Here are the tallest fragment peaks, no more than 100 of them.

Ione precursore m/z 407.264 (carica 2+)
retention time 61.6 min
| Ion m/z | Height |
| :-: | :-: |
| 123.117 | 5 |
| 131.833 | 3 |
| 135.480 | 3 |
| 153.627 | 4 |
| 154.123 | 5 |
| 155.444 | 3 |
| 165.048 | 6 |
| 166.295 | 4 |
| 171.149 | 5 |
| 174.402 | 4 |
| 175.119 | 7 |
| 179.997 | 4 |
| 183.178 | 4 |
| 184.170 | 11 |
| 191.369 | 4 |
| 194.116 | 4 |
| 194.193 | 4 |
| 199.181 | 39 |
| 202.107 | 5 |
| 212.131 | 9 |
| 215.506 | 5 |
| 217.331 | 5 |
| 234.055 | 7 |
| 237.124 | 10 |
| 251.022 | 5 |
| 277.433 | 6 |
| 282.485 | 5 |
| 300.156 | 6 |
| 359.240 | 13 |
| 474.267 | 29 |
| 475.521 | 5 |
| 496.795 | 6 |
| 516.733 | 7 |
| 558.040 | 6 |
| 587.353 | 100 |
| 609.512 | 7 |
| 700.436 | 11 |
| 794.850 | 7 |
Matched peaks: 175.119: y1 | 199.181: a2 | 300.156: internal LDA | 359.240: y3 | 474.267: y4 | 587.353: y5 | 700.436: y6
Candidate: LILDALR (confidence 50%) / LLLDALR (confidence 50%)
These differ only by I and L, which have the same mass.

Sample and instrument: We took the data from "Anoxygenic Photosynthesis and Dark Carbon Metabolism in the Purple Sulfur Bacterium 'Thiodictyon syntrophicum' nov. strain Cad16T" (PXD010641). Species: Candidatus Thiodictyon syntrophicum str. Cad16. Sample details: strain: Cad16T; genome: GCA_002813775.1; material: cells from in situ dialysis bag culture; medium: autotrophic Pfennig's medium II; setting: Lake Cadagno chemocline, in situ. enzyme=trypsin. These are HCD spectra acquired on Q Exactive.